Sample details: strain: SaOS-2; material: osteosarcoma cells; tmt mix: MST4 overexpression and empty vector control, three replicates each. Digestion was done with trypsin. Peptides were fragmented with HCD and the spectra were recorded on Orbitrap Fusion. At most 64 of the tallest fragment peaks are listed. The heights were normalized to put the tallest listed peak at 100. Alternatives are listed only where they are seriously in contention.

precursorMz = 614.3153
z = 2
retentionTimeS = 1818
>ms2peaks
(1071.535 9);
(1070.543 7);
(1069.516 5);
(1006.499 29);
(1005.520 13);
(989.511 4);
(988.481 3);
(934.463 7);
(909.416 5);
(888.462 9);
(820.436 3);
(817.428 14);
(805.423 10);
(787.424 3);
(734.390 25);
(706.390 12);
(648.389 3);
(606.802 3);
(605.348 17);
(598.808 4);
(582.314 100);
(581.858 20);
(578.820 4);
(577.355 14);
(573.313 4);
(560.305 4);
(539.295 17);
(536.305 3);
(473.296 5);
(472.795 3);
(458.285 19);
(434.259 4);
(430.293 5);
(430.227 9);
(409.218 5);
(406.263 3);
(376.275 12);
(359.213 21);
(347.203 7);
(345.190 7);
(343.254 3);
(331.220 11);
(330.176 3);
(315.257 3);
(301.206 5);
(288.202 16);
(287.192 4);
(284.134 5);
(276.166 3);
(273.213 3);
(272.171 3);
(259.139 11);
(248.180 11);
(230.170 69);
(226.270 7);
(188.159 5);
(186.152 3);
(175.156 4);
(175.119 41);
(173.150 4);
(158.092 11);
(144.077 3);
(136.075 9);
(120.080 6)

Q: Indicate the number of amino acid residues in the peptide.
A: 8 amino acid residues.

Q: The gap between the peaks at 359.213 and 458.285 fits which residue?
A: The spacing of 99.072 matches valine (V), whose residue mass is 99.068.

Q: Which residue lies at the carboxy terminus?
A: Arginine, symbol R.

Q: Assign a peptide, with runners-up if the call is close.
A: [TMT6plex]-EVFEM[Oxidation]ATR [99%]

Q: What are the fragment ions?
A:
- 175.119: y_1
- 276.166: y_2
- 347.203: y_3
- 359.213: b_1
- 458.285: b_2
- 605.348: b_3
- 734.390: b_4
- 158.092: y_1-NH3
- 259.139: y_2-NH3
- 330.176: y_3-NH3
- 805.423: y_7-CH4SO
- 817.428: b_5-CH4SO
- 888.462: b_6-CH4SO
- 989.511: b_7-CH4SO
- 331.220: a_1
- 577.355: a_3
- 582.314: parent-CH4SO^2+
- 120.080: Imm-F
- 230.170: tag ion

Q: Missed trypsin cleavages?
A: No missed cleavages.